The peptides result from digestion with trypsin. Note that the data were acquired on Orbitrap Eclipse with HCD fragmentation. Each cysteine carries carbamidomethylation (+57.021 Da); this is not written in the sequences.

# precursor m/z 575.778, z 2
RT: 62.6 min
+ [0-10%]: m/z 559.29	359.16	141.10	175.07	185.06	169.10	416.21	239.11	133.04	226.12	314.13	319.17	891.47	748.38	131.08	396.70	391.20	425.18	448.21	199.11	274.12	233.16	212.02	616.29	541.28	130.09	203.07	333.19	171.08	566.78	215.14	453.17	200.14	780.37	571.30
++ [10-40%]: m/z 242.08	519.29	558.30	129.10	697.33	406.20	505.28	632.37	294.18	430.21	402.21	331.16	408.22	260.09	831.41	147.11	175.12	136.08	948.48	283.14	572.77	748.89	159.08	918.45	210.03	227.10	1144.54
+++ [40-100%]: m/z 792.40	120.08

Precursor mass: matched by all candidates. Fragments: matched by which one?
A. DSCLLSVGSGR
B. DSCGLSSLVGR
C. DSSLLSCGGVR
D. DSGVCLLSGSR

Answer: D

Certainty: 0.99
Identified fragments:
ion	m/z
immonium C(cam)	133.04
a(2)	175.07
y(1)	175.12
b(2)-H2O	185.06
b(2)	203.07
b(3)-H2O	242.08
b(3)	260.09
y(3)	319.17
a(4)	331.16
b(4)	359.16
y(7)++	396.70
y(4)	406.20
internal GVCL	430.21
y(5)	519.29
precursor-H2O++	566.78
y(6)	632.37
y(7)	792.40
y(8)	891.47
y(9)	948.48
Probable second peptide in the scan: TGFSTSPESPYTHWK (3+), giving y(1) 147.11, b(2) 159.08, y(2) 333.19, y(4) 571.30, y(6) 831.41, y(7) 918.45, y(9) 1144.54